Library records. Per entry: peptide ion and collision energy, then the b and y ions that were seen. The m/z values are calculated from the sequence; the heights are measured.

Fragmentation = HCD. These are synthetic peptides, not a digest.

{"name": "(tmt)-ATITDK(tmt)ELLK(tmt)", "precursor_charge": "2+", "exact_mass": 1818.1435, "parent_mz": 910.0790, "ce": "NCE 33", "m_z": [301.207,376.276,402.255,489.360,515.339,544.876,602.444,609.361,616.387,652.913,665.903,709.455,722.445,731.414,759.979,1088.744,1203.771,1217.714,1304.819,1330.798,1417.903,1443.882,1518.951], "rel_int": [3101,7500,3101,2500,2700,10000,1400,1200,1000,900,2100,700,2400,5698,2400,4199,1000,1600,2200,1500,400,1600,800], "annotation": ["b1","y1","b2","y2","b3","y5++","y3","b7++","b4","y7++","b8++","y8++","b9++","b5","y9++","y5","y6","b7","y7","b8","y8","b9","y9"]}

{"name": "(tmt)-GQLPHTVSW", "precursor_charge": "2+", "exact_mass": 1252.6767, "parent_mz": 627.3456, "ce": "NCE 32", "m_z": [205.097,292.129,381.727,415.250,432.250,481.785,492.245,525.301,528.334,625.387,629.304,726.357,762.446,863.494,962.562], "rel_int": [745,1595,8193,2128,10000,2128,213,3191,9253,1064,319,851,2659,745,319], "annotation": ["y1","y2","b5++","b2","b6++","b7++","y4","b8++","b3","b4","y5","y6","b5","b6","b7"]}

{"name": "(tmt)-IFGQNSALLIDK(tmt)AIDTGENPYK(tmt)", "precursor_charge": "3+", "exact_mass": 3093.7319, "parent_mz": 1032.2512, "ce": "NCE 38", "m_z": [343.254,376.276,490.323,539.339,547.344,636.392,675.403,750.435,789.446,847.480,876.478,879.477,880.030,904.993,915.548,936.499,947.515,961.535,972.090,1018.077,1029.604,1037.547,1060.599,1074.620,1108.638,1110.138,1152.573,1173.159,1173.683,1210.676,1230.181,1265.657,1286.767,1303.215,1336.695,1360.239,1376.750,1401.794,1693.953], "rel_int": [8379,6758,3242,811,1621,10000,2162,3242,1892,7568,1351,811,2974,811,3242,1892,2703,1081,1621,811,5137,5137,2433,540,540,540,2162,811,2433,540,1621,1081,1081,540,1081,270,1081,2162,270], "annotation": ["b1","y1","b2","y2","b3","y3","b4","y4","b5","y11++","b6","y5","b12++","y12++","b13++","y6","b7","y13++","b14++","y14++","b15++","y7","b8","y15++","b17++","y16++","y8","b18++","b9","y18++","b19++","y9","b10","y20++","y10","b21++","y21++","b11","y11"]}

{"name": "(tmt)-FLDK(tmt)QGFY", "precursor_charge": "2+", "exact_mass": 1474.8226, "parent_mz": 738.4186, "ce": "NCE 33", "m_z": [329.150,377.239,481.807,490.323,514.230,545.837,574.347,605.350,647.882,871.488,986.514,1099.599,1147.688], "rel_int": [300,4299,2600,2200,200,6201,7202,10000,9199,7900,2100,3301,400], "annotation": ["y2","b1","b4++","b2","y4","b5++","b6++","b3","b7++","y5","y6","y7","b6"]}

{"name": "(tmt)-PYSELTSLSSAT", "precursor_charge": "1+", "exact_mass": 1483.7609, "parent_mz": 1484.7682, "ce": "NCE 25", "m_z": [490.286,577.318,706.361,819.445,920.493,1007.525,1120.609,1207.641,1294.673,1365.710], "rel_int": [2400,1500,5200,7798,8301,7002,10000,8398,4399,7998], "annotation": ["b2","b3","b4","b5","b6","b7","b8","b9","b10","b11"]}

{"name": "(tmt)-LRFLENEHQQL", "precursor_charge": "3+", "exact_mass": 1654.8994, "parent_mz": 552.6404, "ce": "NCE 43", "m_z": [132.102,250.181,260.160,323.716,343.254,380.258,444.779,499.355,501.800,566.322,634.851,646.424,698.880,759.508,888.550,1002.593,1131.636], "rel_int": [1000,1000,200,300,700,300,2200,300,5098,10000,2400,100,300,200,800,1400,2100], "annotation": ["y1","b2++","y2","b3++","b1","b4++","b5++","b2","b6++","b7++","b8++","b3","b9++","b4","b5","b6","b7"]}

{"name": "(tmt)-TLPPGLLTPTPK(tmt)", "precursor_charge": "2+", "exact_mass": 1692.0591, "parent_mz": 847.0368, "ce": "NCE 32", "m_z": [331.218,376.276,444.302,473.328,541.355,574.376,576.863,625.390,671.429,681.932,695.429,772.477,808.513,885.561,921.597,998.645,1022.645,1055.666,1152.719,1220.745,1249.772,1362.856], "rel_int": [3301,300,10000,4500,600,200,300,9902,4600,300,400,1899,1000,1100,1100,300,1600,600,1500,900,6499,500], "annotation": ["b1","y1","b2","y2","b3","y3","y9++","y10++","y4","y11++","b5","y5","b6","y6","b7","y7","b8","y8","y9","b10","y10","y11"]}